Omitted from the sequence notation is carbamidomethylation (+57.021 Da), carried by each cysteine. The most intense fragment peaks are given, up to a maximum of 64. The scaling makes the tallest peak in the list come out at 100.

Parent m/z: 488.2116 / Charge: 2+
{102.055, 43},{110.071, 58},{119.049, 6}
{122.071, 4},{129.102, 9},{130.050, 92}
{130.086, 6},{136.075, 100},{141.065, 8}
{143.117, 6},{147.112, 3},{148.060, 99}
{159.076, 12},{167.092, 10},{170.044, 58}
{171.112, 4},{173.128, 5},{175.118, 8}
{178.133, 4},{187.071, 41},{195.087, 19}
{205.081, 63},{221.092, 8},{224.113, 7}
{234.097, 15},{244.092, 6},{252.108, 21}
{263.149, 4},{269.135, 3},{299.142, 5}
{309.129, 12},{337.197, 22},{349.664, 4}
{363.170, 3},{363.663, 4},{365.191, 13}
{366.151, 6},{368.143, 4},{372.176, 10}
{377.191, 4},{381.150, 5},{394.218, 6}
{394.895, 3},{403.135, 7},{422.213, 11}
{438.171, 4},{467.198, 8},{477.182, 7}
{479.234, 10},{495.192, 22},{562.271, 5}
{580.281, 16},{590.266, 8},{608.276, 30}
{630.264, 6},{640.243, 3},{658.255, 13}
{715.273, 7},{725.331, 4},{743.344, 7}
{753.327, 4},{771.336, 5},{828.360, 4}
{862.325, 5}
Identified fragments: 148.06 y1 +E; 205.08 y2 +G; 368.14 y3 +Y; 862.33 y9; 171.11 b2 +IG; 365.19 b4 +GH; 422.21 b5 +G; 479.23 b6 +G; 608.28 b7 +E; 771.34 b8 +Y; 828.36 b9 +G; 130.05 y1-H2O; 187.07 y2-H2O; 590.27 b7-H2O; 753.33 b8-H2O; 143.12 a2; 337.20 a4; 394.22 a5; 580.28 a7; 743.34 a8; 167.09 int(GH-CO); 195.09 int(GH); 221.09 int(YG); 244.09 int(GGE); 252.11 int(GGH); 309.13 int(GGHG); 381.15 int(HGGE); 102.06 imm. E; 110.07 imm. H; 136.08 imm. Y
Call: IGGHGGEYGE - 99%
PTMs: none
Elemental formula: C41H58N12O16
Calculated mass: 974.4094 Da
Explained intensity: 73%
Bond coverage: 8 of 9
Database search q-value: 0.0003
Peptide ends: one end was not made by the enzyme
Order not shown by the fragments: G3-H4

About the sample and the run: Organism: Rattus norvegicus. Scent marks, urine or clitoral gland extracts diluted in 25 mM ammonium bicarbonate, in-solution trypsin digestion; nanoLC C18 (50 cm) 3-40% acetonitrile gradient, Q Exactive or Q Exactive HF, DDA top-10 HCD, label-free quantification. Experimental condition: method: nanoLC-MS/MS, data-dependent acquisition, label-free. enzyme=trypsin.